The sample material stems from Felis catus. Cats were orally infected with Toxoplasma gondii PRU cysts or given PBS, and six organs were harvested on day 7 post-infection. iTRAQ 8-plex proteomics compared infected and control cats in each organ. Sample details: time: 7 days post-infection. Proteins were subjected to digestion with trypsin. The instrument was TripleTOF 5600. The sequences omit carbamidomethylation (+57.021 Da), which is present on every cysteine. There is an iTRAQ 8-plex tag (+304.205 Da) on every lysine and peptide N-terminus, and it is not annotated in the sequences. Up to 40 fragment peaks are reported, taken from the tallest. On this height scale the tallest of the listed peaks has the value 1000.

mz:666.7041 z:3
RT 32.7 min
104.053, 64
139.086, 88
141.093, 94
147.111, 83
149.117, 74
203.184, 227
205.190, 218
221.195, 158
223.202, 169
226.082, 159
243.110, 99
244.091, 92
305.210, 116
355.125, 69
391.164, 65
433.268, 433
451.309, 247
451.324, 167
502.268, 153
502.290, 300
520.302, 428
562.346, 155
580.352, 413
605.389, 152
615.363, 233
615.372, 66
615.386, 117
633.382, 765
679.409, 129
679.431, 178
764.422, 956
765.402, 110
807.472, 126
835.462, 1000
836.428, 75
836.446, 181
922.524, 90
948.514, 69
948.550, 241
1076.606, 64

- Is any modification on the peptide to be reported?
  No, nothing to report.

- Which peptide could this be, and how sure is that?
  QSIMAIQNEVEK
Est. probability: 0.99
Other contenders: nothing close

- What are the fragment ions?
  104.053: imm M | 226.082: internal NE-18 | 243.110: internal QN | 244.091: internal NE | 305.210: whole tag | 433.268: b1 | 451.324: y1 | 502.290: b2-18 | 520.302: b2 | 562.346: y2-18 | 580.352: y2 | 605.389: a3 | 615.372: b3-18 | 633.382: b3 | 679.431: y3 | 764.422: b4 | 807.472: a5 | 835.462: b5 | 922.524: y5 | 948.550: b6 | 1076.606: b7